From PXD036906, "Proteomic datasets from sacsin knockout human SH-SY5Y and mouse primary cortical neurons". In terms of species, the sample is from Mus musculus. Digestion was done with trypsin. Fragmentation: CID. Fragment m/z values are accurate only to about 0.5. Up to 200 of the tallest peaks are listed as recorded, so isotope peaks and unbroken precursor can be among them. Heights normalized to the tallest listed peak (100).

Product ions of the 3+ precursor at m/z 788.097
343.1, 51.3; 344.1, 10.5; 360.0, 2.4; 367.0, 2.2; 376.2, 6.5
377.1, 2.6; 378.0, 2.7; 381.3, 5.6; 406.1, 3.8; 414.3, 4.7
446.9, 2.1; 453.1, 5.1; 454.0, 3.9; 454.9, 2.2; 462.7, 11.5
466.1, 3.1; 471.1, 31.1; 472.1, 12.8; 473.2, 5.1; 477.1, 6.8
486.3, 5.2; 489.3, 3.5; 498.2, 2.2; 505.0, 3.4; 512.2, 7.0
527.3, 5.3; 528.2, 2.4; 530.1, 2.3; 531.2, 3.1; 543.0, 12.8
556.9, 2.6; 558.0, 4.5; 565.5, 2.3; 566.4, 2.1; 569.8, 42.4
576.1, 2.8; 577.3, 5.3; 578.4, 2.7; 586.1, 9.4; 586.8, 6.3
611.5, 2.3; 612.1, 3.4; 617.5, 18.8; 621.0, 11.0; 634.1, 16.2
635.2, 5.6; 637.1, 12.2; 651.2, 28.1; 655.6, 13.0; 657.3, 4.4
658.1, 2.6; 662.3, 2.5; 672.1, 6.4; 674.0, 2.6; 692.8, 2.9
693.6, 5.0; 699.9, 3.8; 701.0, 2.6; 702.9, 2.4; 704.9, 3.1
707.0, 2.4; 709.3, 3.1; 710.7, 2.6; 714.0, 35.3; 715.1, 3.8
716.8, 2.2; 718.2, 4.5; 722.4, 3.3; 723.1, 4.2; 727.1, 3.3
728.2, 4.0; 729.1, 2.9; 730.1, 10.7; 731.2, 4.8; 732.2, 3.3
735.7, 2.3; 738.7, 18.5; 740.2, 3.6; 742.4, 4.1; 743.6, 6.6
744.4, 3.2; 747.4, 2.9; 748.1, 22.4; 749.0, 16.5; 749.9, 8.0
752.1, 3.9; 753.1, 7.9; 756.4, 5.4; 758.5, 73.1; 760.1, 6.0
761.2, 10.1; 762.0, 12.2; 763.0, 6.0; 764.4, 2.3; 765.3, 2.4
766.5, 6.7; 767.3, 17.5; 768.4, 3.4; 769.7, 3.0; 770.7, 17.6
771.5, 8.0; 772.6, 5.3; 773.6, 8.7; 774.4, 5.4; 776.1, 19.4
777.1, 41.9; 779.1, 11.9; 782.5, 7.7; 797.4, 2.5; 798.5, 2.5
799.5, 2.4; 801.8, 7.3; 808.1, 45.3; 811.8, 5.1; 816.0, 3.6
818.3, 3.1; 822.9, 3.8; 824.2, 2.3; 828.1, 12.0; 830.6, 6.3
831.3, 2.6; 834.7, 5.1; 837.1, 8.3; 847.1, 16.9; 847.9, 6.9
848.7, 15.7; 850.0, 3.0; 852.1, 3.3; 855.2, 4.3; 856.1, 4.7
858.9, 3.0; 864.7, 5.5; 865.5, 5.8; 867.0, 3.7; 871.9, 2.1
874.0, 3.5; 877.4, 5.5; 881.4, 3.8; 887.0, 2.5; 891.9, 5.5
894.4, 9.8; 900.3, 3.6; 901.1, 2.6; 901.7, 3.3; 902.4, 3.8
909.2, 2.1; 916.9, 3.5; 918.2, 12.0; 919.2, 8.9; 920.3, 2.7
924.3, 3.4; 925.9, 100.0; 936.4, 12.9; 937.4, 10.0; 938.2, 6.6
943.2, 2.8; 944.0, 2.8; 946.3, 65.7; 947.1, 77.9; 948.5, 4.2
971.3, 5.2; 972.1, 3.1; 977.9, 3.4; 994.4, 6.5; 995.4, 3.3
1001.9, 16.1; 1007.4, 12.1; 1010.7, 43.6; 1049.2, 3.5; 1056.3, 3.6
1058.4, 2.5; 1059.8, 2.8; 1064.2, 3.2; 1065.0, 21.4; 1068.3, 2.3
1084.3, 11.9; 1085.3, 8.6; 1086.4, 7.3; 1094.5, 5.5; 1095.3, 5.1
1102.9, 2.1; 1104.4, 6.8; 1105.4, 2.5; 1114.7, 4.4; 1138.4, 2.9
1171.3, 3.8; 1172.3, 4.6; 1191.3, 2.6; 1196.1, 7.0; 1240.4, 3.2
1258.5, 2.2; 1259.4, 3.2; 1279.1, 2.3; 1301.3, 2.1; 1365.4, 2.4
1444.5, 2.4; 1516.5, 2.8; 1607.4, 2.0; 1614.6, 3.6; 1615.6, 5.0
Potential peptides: {"[TMT6plex]-AIIQSGTALSSWAVNYQPAR": 0.90}
PTMs: a TMT 6/10/11-plex tag on the N-terminus; Intensity explained: 31%; Neutral mass: 2361.269 Da
Peak annotations:
y_3 343.1
y_4 471.1
y_5 634.1
y_6 748.1
y_7 847.1
y_9 1104.4
b_3 527.3
b_8 971.3
b_9 1084.3
b_10++ 586.1
b_11 1258.5
b_13++ 758.5
b_14++ 808.1
b_16++ 946.3
b_17++ 1010.7
y_6-H2O 730.1
b_4-H2O 637.1
b_11-H2O++ 621.0
b_12-H2O++ 714.0
y_8 or y_17++ 918.2
y_4 iso1 472.1
b_3 iso1 528.2
y_5 iso1 635.2
b_8 iso1 972.1
b_9 iso1 1085.3
y_9 iso1 1105.4